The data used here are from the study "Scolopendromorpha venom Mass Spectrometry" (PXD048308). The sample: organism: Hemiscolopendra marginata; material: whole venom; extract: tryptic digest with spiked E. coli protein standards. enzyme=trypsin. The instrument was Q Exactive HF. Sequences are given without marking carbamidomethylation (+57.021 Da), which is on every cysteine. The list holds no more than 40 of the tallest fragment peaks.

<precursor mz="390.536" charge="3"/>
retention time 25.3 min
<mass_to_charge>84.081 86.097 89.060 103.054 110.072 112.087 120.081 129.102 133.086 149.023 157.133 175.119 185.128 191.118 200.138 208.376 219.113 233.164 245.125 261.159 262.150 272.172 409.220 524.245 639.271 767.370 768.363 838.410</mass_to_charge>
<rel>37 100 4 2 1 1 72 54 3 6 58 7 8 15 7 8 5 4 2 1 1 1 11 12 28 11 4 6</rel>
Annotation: {"84.08": "imm K-NH3", "86.10": "imm L/I", "112.09": "imm R-NH3", "120.08": "imm F", "157.13": "a2", "175.12": "y1", "185.13": "b2", "191.12": "FA-CO internal", "200.14": "AK internal", "219.11": "FA internal", "233.16": "LF-CO internal", "245.13": "y2-NH3", "261.16": "LF internal", "262.15": "y2", "409.22": "y3", "524.25": "y4", "639.27": "y5", "767.37": "y6", "838.41": "y7"}
Interpretation: ALFAKDDFSR [almost certain, 99%]
Modifications: none | Chemical formula: C53H80N14O16 | Calculated mass: 1168.5877 Da | Cleavages seen: 8 of 9 | Protein: SLPTX4 (A0A646QE39) | Protein positions: 25-34 | Peptide ends: one end was not made by the enzyme | Order not fixed by the main ion series: A1-L2